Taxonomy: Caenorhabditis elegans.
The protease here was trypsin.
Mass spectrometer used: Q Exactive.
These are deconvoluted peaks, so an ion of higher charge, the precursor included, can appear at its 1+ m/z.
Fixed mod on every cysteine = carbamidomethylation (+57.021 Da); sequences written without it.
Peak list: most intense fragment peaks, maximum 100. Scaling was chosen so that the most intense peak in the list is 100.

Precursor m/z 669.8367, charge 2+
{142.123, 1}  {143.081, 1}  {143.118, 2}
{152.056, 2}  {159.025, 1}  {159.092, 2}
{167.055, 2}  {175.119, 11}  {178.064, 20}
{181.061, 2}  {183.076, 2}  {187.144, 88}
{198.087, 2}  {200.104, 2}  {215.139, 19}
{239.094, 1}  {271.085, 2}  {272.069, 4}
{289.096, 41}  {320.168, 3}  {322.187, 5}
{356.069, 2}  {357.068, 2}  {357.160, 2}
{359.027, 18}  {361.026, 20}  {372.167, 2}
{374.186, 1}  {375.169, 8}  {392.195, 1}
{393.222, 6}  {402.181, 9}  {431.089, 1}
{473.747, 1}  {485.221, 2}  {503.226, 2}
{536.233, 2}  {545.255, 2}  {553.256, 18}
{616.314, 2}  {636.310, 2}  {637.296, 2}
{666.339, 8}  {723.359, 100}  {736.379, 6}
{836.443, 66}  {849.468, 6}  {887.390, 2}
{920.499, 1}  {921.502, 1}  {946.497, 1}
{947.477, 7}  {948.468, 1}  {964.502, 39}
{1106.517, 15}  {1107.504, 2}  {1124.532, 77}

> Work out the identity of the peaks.
175.119 (y1); 187.144 (a2); 215.139 (b2); 289.096 (internal-CQ); 322.187 (y2); 357.160 (b3-H2O); 375.169 (b3); 393.222 (y3); 402.181 (internal-ICQ); 485.221 (b4-H2O); 503.226 (b4); 536.233 (y4-NH3); 553.256 (y4); 616.314 (b5); 666.339 (y5); 723.359 (y6); 836.443 (y7); 947.477 (y8-NH3); 964.502 (y8); 1107.504 (y9-NH3); 1124.532 (y9)

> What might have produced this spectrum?
TICQLGLCAFR 0.99

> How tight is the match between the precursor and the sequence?
The theoretical m/z is 669.8365, which gives an error of +0.3 ppm.